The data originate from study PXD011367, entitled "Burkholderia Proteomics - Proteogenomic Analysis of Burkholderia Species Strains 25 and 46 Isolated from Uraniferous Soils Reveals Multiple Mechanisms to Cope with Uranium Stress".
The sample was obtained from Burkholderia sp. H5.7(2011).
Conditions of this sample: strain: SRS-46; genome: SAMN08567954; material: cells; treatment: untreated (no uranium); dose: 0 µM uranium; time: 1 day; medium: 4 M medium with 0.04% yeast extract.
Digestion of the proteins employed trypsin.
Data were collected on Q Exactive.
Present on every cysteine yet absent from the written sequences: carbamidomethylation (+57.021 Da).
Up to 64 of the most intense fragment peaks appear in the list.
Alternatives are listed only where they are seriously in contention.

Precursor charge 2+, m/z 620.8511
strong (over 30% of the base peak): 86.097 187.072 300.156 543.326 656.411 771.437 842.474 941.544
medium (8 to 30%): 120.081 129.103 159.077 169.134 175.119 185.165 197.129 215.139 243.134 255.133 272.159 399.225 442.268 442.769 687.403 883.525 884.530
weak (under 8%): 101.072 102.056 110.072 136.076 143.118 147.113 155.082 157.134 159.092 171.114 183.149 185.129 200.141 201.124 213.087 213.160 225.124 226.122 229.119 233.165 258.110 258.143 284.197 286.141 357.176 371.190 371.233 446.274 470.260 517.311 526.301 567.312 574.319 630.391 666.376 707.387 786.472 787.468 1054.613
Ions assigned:
- 175.12: y_1 +R
- 446.27: y_4 +GLT
- 543.33: y_5 +P
- 656.41: y_6 +L
- 771.44: y_7 +D
- 842.47: y_8 +A
- 941.54: y_9 +V
- 187.07: b_2 +DA
- 300.16: b_3 +L
- 399.23: b_4 +V
- 470.26: b_5 +A
- 526.30: y_5-17
- 159.08: a_2
- 272.16: a_3
- 371.23: a_4
- 442.27: a_5
- 143.12: VA-28 internal
- 155.08: PG internal
- 157.13: AL-28 internal
- 171.11: VA internal
- 185.13: AL internal
- 185.17: LV-28 internal
- 197.13: LT-18 internal
- 201.12: DL-28 internal
- 213.16: LV internal
- 215.14: LT internal
- 229.12: DL internal
- 284.20: ALV internal
- 286.14: VAD internal
- 86.10: imm L/I
Putative peptide: DALVADLPGLTR
P(correct): 99%
Mods: none | Elemental formula: C54H93N15O18 | Mass error: +4.3 ppm | Share of listed intensity explained: 76% | Backbone bonds with an ion: 8 of 11